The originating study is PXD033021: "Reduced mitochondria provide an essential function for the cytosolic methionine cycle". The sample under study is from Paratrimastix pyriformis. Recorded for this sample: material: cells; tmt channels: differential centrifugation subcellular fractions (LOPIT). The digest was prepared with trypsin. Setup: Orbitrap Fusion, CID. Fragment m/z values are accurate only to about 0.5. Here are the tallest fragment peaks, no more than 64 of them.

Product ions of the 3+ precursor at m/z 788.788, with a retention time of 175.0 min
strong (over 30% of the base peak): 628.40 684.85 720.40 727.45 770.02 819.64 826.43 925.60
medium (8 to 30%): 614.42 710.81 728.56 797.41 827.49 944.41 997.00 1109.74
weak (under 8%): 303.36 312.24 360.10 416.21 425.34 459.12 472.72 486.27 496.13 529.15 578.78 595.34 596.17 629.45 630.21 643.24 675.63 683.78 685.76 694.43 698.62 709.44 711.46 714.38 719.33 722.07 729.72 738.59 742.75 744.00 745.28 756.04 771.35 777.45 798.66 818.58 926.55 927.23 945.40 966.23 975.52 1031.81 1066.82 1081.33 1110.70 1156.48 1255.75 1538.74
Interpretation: [TMT6plex]-NAAPDVFPDVLAVVPTLIQR (0.99)
Organism: Paratrimastix pyriformis
Measured neutral mass: 2363.342 Da
Specificity: one end was not made by the enzyme
Interpreted peaks:
y3	416.21
b3	486.27
b10++	628.40
y5	630.21
b11++	684.85
b5	698.62
y13++	710.81
b12++	720.40
y6	727.45
y6 isotope	728.56
b13++	770.02
b6	797.41
b14++	819.64
y7	826.43
y7 isotope	827.49
y8	925.60
b7	944.41
b7 isotope	945.40
b17-H2O++	966.23
b18++	1031.81
y10	1109.74
y10 isotope	1110.70
b10	1255.75